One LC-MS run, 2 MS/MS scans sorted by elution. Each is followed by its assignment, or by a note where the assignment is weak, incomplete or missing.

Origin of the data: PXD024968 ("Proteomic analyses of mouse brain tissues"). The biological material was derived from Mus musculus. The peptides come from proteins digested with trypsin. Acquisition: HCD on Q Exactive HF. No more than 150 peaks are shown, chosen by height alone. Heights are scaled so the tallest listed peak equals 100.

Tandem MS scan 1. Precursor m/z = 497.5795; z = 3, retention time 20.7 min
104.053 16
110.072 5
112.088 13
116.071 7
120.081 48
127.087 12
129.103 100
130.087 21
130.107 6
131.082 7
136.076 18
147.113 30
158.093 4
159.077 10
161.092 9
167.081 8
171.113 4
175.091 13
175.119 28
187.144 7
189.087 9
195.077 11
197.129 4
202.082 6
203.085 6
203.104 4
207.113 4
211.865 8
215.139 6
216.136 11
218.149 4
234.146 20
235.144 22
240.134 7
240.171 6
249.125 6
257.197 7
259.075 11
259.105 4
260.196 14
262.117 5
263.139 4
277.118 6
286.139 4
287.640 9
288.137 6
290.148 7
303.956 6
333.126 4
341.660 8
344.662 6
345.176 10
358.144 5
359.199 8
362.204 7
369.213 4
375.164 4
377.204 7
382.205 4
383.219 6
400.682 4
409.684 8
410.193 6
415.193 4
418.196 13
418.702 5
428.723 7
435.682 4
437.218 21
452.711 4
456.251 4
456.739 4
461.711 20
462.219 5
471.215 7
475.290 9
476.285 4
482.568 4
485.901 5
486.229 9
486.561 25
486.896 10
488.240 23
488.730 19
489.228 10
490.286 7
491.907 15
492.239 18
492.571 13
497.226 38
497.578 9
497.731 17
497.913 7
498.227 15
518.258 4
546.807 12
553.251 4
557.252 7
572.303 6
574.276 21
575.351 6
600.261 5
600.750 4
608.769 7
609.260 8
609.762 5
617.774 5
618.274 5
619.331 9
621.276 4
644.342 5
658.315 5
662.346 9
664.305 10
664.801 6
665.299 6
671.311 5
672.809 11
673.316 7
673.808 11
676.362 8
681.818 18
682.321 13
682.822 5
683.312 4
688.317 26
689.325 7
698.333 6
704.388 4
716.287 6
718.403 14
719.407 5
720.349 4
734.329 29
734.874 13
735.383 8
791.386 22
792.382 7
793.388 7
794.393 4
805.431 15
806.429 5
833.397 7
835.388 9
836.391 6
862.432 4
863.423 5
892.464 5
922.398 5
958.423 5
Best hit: no peptide assigned
Observed mass: 1489.717 Da

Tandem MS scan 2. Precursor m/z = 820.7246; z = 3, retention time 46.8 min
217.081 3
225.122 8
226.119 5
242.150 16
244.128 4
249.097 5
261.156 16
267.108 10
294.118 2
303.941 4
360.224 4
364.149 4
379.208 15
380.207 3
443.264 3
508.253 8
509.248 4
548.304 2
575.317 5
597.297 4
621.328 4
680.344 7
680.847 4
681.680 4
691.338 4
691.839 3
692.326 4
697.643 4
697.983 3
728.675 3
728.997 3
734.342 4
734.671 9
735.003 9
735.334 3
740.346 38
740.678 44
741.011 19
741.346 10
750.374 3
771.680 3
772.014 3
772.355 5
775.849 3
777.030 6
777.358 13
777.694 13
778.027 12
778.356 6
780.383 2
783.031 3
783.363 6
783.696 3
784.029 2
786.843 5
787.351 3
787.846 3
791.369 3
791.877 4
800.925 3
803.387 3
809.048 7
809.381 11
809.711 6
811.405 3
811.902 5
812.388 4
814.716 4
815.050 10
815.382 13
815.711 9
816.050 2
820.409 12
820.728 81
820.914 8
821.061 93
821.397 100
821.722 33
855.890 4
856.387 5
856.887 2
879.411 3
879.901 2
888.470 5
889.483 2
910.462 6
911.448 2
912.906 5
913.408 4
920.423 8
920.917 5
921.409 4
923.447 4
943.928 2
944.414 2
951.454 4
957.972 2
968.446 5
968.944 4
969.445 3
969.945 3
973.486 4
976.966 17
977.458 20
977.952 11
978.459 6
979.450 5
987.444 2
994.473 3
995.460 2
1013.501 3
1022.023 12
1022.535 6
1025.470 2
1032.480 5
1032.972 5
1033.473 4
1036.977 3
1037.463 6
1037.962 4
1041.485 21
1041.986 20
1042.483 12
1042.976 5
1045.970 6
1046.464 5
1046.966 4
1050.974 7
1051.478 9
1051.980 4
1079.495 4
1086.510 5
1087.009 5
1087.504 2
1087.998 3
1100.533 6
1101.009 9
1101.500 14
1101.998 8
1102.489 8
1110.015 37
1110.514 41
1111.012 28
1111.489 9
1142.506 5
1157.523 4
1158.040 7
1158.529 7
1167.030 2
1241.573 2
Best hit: IQHELEEAEERADIAESQVNK and a sodium ion in place of a proton (+21.982 Da), position not fixed by the fragments
ID confidence: 0.45
Next best: LQHELEEAEERADIAESQVNK + a sodium ion in place of a proton (+21.982 Da) (site open) (0.45)
Observed mass: 2459.152 Da
Peak identities, taking the likeliest candidate: [(261.156, "y2"), (360.224, "y3"), (575.317, "y5"), (888.470, "y8"), (1025.470, "y9"), (691.338, "y12++"), (791.369, "y14++"), (855.890, "y15++"), (920.423, "y16++"), (976.966, "y17++"), (1041.485, "y18++"), (1110.015, "y19++"), (740.346, "y19+++"), (783.031, "y20+++"), (242.150, "b2"), (379.208, "b3"), (508.253, "b4"), (621.328, "b5"), (750.374, "b6"), (879.411, "b7"), (1079.495, "b9"), (786.843, "b13++"), (1050.974, "b18++"), (1157.523, "b20++"), (244.128, "y2-NH3"), (968.446, "y17-NH3++"), (1032.480, "y18-H2O++"), (1101.009, "y19-H2O++"), (1101.500, "y19-NH3++"), (225.122, "b2-NH3"), (814.716, "precursor-H2O+++"), (815.050, "precursor-NH3+++"), (820.728, "precursor+++"), (217.081, "internal ES"), (249.097, "internal HE-H2O"), (267.108, "internal HE"), (691.839, "y12++ isotope"), (740.678, "y19+++ isotope"), (741.011, "y19+++ 2nd isotope"), (741.346, "y19+++ 3rd isotope"), (783.363, "y20+++ isotope"), (783.696, "y20+++ 2nd isotope"), (784.029, "y20+++ 3rd isotope"), (787.351, "b13++ isotope"), (787.846, "b13++ 2nd isotope"), (791.877, "y14++ isotope"), (815.382, "precursor-NH3+++ isotope"), (815.711, "precursor-NH3+++ 2nd isotope"), (816.050, "precursor-NH3+++ 3rd isotope"), (821.061, "precursor+++ isotope"), (821.397, "precursor+++ 2nd isotope"), (856.387, "y15++ isotope"), (856.887, "y15++ 2nd isotope"), (920.917, "y16++ isotope"), (968.944, "y17-NH3++ isotope"), (969.445, "y17-NH3++ 2nd isotope"), (969.945, "y17-NH3++ 3rd isotope"), (1041.986, "y18++ isotope"), (1042.483, "y18++ 2nd isotope"), (1042.976, "y18++ 3rd isotope"), (1051.478, "b18++ isotope"), (1051.980, "b18++ 2nd isotope"), (1101.998, "y19-NH3++ isotope"), (1110.514, "y19++ isotope"), (1111.012, "y19++ 2nd isotope")]